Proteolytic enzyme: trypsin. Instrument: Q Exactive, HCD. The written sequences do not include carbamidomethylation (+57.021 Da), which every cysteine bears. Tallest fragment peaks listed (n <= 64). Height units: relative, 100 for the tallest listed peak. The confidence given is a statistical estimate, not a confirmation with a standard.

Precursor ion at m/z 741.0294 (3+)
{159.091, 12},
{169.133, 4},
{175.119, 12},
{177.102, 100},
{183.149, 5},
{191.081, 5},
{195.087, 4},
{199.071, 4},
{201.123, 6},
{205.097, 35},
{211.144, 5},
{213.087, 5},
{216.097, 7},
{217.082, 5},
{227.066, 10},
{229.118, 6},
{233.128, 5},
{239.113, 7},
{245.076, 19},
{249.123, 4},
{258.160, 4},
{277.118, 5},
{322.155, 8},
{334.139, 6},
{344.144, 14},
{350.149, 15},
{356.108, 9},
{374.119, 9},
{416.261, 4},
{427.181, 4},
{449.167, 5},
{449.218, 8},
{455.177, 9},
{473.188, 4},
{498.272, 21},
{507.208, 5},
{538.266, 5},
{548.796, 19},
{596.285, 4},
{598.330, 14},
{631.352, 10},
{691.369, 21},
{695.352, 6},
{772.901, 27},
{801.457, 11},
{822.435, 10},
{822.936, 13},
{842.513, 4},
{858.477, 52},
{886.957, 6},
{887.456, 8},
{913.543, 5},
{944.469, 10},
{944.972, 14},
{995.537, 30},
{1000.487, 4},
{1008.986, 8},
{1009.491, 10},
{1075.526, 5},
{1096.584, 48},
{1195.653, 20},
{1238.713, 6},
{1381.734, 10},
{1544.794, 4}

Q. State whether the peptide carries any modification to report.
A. No.

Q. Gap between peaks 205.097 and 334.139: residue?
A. The residue mass of glutamate (E) is 129.043, which matches the gap of 129.042.

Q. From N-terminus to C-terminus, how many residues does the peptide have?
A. Number of residues: 19.

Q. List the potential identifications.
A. GFEDEVYWVTHGGLSQLQR, 99%

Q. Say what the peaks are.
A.
177.102: a2
858.477: y8
1096.584: y10
205.097: b2
995.537: y9
772.901: y13++
691.369: y12++
498.272: y9++
1195.653: y11
245.076: int ED
548.796: y10++
350.149: int YW
598.330: y11++
344.144: int DEV
944.972: y16++ iso1
822.936: y14++ iso1
175.119: y1
159.091: imm W
801.457: y7
1009.491: y17++ iso1
944.469: y16++
1381.734: y12
227.066: int ED-H2O
631.352: y5
822.435: y14++
356.108: int EDE-H2O
374.119: int EDE
887.456: y15++ iso1
322.155: int YW-CO
1008.986: y17++
449.218: int VYW
216.097: int SQ
239.113: int TH
201.123: int VT
334.139: b3
886.957: y15++
229.118: int EV
507.208: int DEVY
217.082: int ED-CO
277.118: int FE
449.167: b4
416.261: y3
1544.794: y13
1000.487: y17-NH3++
195.087: int HG
249.123: int FE-CO
473.188: int EDEV

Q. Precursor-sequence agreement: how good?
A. With a calculated m/z of 741.0273, the error comes to +2.9 ppm.